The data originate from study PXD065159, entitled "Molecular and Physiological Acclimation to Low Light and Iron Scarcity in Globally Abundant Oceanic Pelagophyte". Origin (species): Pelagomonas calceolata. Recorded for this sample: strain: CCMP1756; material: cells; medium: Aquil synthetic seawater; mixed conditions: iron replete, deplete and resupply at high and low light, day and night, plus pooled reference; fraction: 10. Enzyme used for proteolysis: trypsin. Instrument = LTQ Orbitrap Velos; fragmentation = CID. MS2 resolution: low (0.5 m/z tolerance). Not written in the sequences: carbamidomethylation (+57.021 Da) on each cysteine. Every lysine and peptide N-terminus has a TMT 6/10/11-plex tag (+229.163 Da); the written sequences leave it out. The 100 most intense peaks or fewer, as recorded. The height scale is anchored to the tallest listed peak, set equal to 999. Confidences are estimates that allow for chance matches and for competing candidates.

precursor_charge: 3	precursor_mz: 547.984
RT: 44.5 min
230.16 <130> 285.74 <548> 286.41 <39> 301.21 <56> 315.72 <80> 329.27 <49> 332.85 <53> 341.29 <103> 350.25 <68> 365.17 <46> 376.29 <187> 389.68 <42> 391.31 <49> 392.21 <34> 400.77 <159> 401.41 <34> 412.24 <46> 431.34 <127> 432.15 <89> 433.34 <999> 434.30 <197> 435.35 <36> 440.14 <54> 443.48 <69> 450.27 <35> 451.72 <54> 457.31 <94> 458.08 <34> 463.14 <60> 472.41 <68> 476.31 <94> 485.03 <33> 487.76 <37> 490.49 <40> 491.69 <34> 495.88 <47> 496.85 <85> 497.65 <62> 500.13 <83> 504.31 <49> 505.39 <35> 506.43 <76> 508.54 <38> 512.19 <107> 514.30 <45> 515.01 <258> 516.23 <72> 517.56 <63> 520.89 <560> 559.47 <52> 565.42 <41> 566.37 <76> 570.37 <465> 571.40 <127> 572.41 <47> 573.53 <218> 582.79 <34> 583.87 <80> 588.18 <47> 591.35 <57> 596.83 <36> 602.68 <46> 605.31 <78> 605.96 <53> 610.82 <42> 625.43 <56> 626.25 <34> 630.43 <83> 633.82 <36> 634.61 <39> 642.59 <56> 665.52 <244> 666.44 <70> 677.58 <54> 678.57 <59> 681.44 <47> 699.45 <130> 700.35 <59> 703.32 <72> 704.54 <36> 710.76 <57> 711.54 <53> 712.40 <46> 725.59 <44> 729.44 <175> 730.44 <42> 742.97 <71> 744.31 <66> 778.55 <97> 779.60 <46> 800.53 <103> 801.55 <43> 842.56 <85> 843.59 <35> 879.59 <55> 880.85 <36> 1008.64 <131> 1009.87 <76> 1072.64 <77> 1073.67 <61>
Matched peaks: 376.29: y1; 433.34: y2; 570.37: y3; 285.74: y3^2+; 699.45: y4; 800.53: y5; 400.77: y5^2+; 457.31: y6^2+; 583.87: y9^2+; 329.27: b1; 476.31: b2; 630.43: b4; 729.44: b5; 842.56: b6; 1072.64: b8; 681.44: y4-H2O; 434.30: y2 13C; 571.40: y3 13C; 700.35: y4 13C; 730.44: b5 13C; 801.55: y5 13C; 843.59: b6 13C; 1073.67: b8 13C
Peptide: VM[Oxidation]PGVLTEHGK (confidence 0.99)
Calculated monoisotopic mass: 1640.9326 Da | Cleavages seen: 9 of 10 | Taxon: Pelagomonas calceolata | Precursor neutral mass: 1640.930 Da